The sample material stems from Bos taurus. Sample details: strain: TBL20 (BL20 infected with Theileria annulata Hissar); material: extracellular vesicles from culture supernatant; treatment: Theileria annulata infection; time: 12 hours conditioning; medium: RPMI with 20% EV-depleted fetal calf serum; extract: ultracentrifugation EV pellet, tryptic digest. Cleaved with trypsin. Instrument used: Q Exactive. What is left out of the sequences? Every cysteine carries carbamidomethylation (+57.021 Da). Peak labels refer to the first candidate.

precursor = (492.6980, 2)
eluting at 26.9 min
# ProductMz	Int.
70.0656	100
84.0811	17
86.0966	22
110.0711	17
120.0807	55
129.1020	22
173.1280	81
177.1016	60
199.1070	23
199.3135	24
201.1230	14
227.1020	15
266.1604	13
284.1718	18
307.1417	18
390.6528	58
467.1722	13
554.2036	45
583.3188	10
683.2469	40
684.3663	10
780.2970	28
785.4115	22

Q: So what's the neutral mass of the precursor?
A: 983.381 Da, obtained as 2 × (m/z − 1.00728).

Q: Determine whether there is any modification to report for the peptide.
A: None.

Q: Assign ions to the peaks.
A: 307.14 [y2], 467.17 [y3], 554.20 [y4], 683.25 [y5], 780.30 [y6], 390.65 [y6++], 129.10 [y1-H2O], 177.10 [a2], 199.11 [internal PE-CO], 227.10 [internal PE], 70.07 [Imm-P], 84.08 [Imm-K-NH3], 120.08 [Imm-F]

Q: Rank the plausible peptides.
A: GFPESCCK
ID confidence: confident
Runners-up: none found

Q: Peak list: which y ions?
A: y2, y3, y4, y5 and y6.

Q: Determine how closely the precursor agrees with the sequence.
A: Using the theoretical m/z of 492.6993, one obtains an error of -2.7 ppm.